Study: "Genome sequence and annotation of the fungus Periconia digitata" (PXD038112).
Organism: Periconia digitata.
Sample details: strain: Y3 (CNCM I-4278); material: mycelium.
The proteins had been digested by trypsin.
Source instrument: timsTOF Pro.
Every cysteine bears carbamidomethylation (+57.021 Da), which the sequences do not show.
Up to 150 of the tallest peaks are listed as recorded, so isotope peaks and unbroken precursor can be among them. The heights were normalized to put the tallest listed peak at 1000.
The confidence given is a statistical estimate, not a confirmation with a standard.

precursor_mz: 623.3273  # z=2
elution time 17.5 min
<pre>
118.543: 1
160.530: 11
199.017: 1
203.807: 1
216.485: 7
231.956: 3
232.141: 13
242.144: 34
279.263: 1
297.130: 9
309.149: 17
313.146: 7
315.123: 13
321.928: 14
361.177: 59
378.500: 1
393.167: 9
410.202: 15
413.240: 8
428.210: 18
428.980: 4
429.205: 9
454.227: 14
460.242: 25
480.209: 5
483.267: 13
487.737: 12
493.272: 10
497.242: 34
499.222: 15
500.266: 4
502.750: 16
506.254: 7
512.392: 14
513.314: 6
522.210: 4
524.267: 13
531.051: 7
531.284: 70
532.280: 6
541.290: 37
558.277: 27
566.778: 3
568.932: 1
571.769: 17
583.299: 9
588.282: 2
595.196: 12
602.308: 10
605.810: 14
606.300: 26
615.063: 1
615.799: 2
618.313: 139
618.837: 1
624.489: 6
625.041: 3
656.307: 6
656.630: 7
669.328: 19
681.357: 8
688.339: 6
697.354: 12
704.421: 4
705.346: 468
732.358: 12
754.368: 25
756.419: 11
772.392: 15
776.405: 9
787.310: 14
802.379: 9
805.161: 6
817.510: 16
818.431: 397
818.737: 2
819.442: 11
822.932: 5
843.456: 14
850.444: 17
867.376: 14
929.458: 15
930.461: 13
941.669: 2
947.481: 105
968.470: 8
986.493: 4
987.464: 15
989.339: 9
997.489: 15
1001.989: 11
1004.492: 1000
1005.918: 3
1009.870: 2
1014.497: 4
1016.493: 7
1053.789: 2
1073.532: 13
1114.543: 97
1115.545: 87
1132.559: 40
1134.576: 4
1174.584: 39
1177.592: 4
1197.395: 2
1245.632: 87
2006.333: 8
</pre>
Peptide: LQGELSSAVEGR
Probability: 90%
Modifications: none
Precursor mass error: +3.2 ppm
Cleavages seen: 10 of 11
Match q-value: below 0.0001
From protein: Prefoldin subunit 6 (PDIGIT_LOCUS11612, A0A9W4UMN3)
Position in protein: 18-29
Species: Periconia digitata
Observed mass: 1244.640 Da
Order not shown by the fragments: G11-R12
Marked peaks:
1004.49	y10
705.35	y7
818.43	y8
618.31	y6
947.48	y9
1114.54	y11-H2O
1115.55	y11-H2O 13C
1245.63	p
531.28	y5
361.18	y3
1132.56	y11
541.29	b5
242.14	b2
460.24	y4
428.21	b4
502.75	y10++
929.46	y9-H2O
987.46	y10-NH3
410.20	b4-H2O
997.49	b10-NH3
930.46	y9-H2O 13C
524.27	b5-NH3
232.14	y2
697.35	b7-H2O
1014.50	b10
986.49	y10-H2O
566.78	y11++